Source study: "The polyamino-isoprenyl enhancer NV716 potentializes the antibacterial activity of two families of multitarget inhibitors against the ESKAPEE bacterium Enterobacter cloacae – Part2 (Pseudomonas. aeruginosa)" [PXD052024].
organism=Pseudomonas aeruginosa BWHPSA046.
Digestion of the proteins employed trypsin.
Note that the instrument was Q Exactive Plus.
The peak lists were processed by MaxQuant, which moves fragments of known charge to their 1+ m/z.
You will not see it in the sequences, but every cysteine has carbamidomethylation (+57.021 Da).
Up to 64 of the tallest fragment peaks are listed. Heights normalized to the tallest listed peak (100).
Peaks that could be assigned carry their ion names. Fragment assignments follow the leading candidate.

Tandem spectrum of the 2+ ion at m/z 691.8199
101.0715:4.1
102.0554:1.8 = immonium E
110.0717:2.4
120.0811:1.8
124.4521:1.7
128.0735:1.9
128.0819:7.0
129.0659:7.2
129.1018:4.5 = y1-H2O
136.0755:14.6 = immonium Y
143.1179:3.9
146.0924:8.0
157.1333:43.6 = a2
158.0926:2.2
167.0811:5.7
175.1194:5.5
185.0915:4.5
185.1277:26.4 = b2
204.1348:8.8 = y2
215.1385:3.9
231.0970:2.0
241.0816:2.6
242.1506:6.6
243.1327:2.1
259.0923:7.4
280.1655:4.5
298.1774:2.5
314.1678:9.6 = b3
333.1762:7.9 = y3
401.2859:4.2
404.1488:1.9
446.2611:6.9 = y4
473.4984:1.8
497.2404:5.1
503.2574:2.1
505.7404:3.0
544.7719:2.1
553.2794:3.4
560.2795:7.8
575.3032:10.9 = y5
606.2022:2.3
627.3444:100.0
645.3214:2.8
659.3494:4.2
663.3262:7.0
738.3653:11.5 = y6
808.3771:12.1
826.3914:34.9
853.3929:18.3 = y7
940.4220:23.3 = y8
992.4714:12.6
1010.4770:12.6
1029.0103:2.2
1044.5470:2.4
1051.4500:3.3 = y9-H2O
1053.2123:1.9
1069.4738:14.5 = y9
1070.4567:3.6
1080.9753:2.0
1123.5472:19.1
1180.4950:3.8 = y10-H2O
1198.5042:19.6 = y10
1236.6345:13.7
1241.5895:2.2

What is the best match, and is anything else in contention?
ALEESN(deam)YELEGK (99%)

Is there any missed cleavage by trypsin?
None present.